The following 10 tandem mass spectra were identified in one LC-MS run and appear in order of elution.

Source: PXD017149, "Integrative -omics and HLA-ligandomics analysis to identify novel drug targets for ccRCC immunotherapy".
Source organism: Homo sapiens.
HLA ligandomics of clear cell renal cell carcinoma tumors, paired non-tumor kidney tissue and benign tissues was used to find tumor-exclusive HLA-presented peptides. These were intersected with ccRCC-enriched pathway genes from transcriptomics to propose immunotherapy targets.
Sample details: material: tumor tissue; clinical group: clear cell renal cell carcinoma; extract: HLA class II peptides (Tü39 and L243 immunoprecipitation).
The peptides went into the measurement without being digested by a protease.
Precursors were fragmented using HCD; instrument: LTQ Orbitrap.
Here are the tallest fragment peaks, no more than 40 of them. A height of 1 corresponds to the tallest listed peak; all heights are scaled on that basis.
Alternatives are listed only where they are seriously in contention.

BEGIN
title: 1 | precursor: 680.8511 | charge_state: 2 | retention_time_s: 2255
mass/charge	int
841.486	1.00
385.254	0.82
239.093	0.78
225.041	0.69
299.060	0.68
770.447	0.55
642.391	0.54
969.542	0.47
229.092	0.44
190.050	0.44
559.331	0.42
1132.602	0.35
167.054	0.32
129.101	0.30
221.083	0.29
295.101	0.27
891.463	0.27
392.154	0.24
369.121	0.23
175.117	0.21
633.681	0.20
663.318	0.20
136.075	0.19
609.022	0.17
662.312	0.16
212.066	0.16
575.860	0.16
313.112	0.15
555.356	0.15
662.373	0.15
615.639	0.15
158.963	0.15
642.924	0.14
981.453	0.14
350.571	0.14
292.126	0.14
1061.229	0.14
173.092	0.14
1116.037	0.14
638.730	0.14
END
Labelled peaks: 175.117 is y1, 385.254 is y3, 555.356 is y5, 642.391 is y6, 770.447 is y7, 841.486 is y8, 969.542 is y9, 1132.602 is y10, 229.092 is b2, 392.154 is b3, 212.066 is b2-NH3, 292.126 is internal YQ, 136.075 is imm Y
Possible sequences:
* NNYQAQSAVPLR (prob. 99%)
Theoretical neutral mass: 1359.6895 Da
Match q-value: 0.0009
Species: Homo sapiens

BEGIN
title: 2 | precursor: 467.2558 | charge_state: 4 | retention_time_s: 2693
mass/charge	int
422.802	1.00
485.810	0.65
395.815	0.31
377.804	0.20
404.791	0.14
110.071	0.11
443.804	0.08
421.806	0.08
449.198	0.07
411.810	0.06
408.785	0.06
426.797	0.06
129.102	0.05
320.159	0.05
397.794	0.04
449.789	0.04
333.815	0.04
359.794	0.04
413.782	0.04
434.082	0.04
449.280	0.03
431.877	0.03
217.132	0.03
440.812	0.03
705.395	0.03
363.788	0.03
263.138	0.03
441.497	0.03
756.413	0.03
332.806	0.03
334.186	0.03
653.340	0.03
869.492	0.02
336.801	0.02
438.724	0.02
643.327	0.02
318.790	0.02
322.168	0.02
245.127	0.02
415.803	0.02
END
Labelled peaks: 320.159 is y3, 653.340 is y6, 643.327 is b5, 322.168 is b5 2+, 756.413 is b6, 869.492 is b7, 705.395 is b12 2+, 110.071 is imm H
Possible sequences:
* SHRYVILKSEPVHPFG (prob. 90%)
Theoretical neutral mass: 1864.9948 Da
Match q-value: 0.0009
Species: Homo sapiens

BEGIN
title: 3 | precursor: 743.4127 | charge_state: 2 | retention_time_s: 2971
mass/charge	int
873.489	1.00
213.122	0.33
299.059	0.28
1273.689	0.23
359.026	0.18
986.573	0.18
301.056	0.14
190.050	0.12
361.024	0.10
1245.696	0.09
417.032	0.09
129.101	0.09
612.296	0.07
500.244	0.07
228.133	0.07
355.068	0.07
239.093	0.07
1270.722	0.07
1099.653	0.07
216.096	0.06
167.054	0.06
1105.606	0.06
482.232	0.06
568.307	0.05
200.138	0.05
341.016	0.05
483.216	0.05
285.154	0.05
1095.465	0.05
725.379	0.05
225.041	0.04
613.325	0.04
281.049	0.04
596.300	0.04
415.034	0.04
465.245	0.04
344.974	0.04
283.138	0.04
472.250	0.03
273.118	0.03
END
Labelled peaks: 213.122 is y2, 873.489 is y9, 986.573 is y10, 1099.653 is y11, 1270.722 is y13, 216.096 is b2, 273.118 is b3, 500.244 is b5, 613.325 is b6, 1105.606 is b11, 1273.689 is b13, 482.232 is b5-H2O, 483.216 is b5-NH3, 596.300 is b6-NH3, 472.250 is a5, 1245.696 is a13, 200.138 is internal NL-CO, 228.133 is internal NL, 285.154 is internal GNL
Possible sequences:
* SQGNLIPARPAPAPP (prob. 99%)
Theoretical neutral mass: 1484.8100 Da
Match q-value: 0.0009
Species: Homo sapiens

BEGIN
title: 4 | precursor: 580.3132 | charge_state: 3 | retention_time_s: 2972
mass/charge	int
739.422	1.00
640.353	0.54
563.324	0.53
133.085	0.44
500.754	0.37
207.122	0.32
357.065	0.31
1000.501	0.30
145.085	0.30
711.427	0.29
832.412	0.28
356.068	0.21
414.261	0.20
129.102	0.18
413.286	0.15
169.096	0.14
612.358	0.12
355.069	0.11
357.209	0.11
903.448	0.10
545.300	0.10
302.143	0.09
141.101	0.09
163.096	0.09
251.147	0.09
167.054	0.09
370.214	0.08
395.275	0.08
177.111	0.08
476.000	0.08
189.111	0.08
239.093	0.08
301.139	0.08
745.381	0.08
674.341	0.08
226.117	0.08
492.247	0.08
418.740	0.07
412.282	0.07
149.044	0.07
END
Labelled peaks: 545.300 is y5, 674.341 is y6, 745.381 is y7, 832.412 is y8, 903.448 is y9, 1000.501 is y10, 500.754 is y10 2+, 640.353 is b5, 739.422 is b6, 370.214 is b6 2+, 418.740 is b7 2+, 612.358 is a5, 711.427 is a6, 141.101 is internal PA-CO, 169.096 is internal PA
Possible sequences:
* WRPSLVPASAENVNKA (prob. 90%)
Theoretical neutral mass: 1737.9162 Da
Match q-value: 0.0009
Species: Homo sapiens

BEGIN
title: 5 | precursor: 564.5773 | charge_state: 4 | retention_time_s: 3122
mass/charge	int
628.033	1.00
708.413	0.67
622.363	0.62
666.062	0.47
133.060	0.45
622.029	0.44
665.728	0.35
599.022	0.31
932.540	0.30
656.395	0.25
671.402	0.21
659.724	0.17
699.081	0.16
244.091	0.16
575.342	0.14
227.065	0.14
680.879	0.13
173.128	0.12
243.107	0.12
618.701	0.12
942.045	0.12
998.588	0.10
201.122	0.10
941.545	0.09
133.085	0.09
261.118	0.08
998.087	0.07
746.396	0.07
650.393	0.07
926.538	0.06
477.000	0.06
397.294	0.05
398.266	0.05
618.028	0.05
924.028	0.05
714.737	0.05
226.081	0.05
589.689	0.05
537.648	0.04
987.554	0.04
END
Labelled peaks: 133.060 is y1, 261.118 is y2, 714.737 is y19 3+, 537.648 is b14 3+, 575.342 is b15 3+, 599.022 is b16 3+, 941.545 is b17 2+, 628.033 is b17 3+, 998.087 is b18 2+, 665.728 is b18 3+, 708.413 is b19 3+, 243.107 is y2-H2O, 244.091 is y2-NH3, 932.540 is b17-H2O 2+, 173.128 is internal SI-CO, 201.122 is internal SI, 666.062 is b18 3+ iso1, 942.045 is b17 2+ iso1, 998.588 is b18 2+ iso1
Possible sequences:
* IVGGRKARPRQFPFLASIQN (prob. 90%)
Theoretical neutral mass: 2254.2811 Da
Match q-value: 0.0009
Species: Homo sapiens

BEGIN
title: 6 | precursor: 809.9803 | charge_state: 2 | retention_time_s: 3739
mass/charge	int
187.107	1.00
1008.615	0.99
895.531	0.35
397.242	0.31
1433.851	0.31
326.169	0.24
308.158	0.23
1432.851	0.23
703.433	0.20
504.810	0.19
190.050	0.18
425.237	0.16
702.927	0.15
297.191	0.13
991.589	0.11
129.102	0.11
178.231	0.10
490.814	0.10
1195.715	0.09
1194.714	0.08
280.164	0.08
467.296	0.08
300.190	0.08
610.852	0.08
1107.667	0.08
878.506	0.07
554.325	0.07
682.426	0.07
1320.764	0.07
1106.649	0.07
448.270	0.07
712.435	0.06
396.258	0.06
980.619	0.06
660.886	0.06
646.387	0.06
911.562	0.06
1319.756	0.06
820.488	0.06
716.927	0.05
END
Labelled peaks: 187.107 is y2, 300.190 is y3, 1194.714 is y12, 326.169 is b3, 425.237 is b4, 820.488 is b8, 1106.649 is b11, 610.852 is b12 2+, 1319.756 is b13, 1432.851 is b14, 716.927 is b14 2+, 1008.615 is y10-H2O, 504.810 is y10-H2O 2+, 308.158 is b3-H2O, 397.242 is a4, 297.191 is internal PAK, 396.258 is internal VPAK, 467.296 is internal PAKVA, 554.325 is internal PAKVAS, 1107.667 is b11 iso1, 1195.715 is y12 iso1, 1320.764 is b13 iso1, 1433.851 is b14 iso1
Possible sequences:
* [Gln->pyro-Glu]-QTLVPAKVASKNVIPA (prob. 90%)
Theoretical neutral mass: 1617.9454 Da
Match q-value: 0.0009
Species: Homo sapiens

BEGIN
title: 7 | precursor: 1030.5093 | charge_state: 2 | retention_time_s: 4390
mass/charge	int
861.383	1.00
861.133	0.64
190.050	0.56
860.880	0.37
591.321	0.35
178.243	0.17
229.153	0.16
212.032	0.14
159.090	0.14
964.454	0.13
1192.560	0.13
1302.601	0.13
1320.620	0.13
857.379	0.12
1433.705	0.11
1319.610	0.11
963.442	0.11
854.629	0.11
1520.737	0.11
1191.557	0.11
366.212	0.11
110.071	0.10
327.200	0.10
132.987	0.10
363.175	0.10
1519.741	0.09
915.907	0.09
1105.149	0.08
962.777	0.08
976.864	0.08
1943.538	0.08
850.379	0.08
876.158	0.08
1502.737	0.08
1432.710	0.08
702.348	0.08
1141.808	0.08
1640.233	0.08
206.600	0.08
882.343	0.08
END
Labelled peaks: 229.153 is y2, 366.212 is y3, 591.321 is y5, 963.442 is y8, 1191.557 is y10, 1319.610 is y11, 1432.710 is y12, 1519.741 is y13, 702.348 is y6-NH3, 1302.601 is y11-NH3, 363.175 is internal PQH, 110.071 is imm H, 159.090 is imm W, 964.454 is y8 iso1, 1192.560 is y10 iso1, 1320.620 is y11 iso1, 1433.705 is y12 iso1, 1520.737 is y13 iso1
Possible sequences:
* WSGPLSLQEVDEQPQHPL (prob. 90%)
Theoretical neutral mass: 2059.0011 Da
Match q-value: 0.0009
Species: Homo sapiens

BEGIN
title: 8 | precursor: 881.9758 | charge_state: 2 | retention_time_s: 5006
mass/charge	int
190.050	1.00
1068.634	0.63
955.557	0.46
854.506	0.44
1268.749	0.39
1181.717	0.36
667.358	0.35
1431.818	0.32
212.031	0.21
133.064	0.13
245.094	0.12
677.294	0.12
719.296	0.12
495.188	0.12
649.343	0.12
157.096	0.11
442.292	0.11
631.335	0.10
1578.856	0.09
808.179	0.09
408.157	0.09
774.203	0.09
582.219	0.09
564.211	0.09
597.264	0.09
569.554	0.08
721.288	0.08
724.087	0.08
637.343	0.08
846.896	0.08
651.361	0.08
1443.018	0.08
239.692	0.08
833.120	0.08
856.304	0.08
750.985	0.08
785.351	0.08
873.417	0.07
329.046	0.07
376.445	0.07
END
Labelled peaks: 854.506 is y7, 955.557 is y8, 1068.634 is y9, 1181.717 is y10, 1268.749 is y11, 1431.818 is y12, 1578.856 is y13, 495.188 is b4, 582.219 is b5, 564.211 is b5-H2O, 677.294 is b6-H2O, 157.096 is a2, 245.094 is internal PM[Oxidation], 408.157 is internal PM[Oxidation]Y
Possible sequences:
* SPM[Oxidation]YSIITPNILRLE (prob. 99%)
Theoretical neutral mass: 1761.9335 Da
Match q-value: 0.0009
Species: Homo sapiens

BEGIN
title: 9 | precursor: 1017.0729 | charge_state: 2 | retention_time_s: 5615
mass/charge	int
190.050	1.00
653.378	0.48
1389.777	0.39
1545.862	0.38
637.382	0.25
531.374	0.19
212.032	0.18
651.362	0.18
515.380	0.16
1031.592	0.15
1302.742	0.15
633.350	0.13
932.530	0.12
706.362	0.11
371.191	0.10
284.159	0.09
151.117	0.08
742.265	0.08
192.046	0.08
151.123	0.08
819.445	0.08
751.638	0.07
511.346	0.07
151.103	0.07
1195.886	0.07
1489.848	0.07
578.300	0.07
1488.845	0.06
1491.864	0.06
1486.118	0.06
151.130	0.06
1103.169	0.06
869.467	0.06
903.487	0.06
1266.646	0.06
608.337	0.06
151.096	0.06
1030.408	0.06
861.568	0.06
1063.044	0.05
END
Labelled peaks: 578.300 is y6, 706.362 is y7, 819.445 is y8, 932.530 is y9, 1031.592 is y10, 1302.742 is y13, 1389.777 is y14, 1488.845 is y15, 1545.862 is y16, 284.159 is b3-H2O, 371.191 is b4-H2O, 1489.848 is y15 iso1
Possible sequences:
* STLSVGVSGTLVLLQGARGFA (prob. 90%)
Theoretical neutral mass: 2032.1317 Da
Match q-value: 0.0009
Species: Homo sapiens

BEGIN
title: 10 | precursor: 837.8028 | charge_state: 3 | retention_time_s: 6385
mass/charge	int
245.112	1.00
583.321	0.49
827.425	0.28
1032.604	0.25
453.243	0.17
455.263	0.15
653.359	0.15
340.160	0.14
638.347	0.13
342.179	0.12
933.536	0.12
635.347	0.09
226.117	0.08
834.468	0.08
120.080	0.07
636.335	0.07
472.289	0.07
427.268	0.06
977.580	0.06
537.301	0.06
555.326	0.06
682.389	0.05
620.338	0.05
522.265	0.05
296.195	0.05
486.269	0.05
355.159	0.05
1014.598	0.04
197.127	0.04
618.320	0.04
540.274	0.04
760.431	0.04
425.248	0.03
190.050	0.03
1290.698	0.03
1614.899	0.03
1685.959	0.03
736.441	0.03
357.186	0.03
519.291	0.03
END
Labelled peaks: 245.112 is y2, 827.425 is y7, 540.274 is b5, 653.359 is b6, 1290.698 is b12, 355.159 is y3-H2O, 522.265 is b5-H2O, 635.347 is b6-H2O, 636.335 is b6-NH3, 197.127 is internal PV, 226.117 is internal PQ, 296.195 is internal PVV, 340.160 is internal PQN, 342.179 is internal PPF, 453.243 is internal LPQN, 455.263 is internal PPFL, 486.269 is internal PFLQ, 537.301 is internal PPLTQ, 583.321 is internal PPFLQ, 638.347 is internal PPLTQT, 120.080 is imm F
Possible sequences:
* SLPQNIPPLTQTPVVVPPFLQPE (prob. 90%)
Theoretical neutral mass: 2510.3785 Da
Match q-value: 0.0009
Species: Bos taurus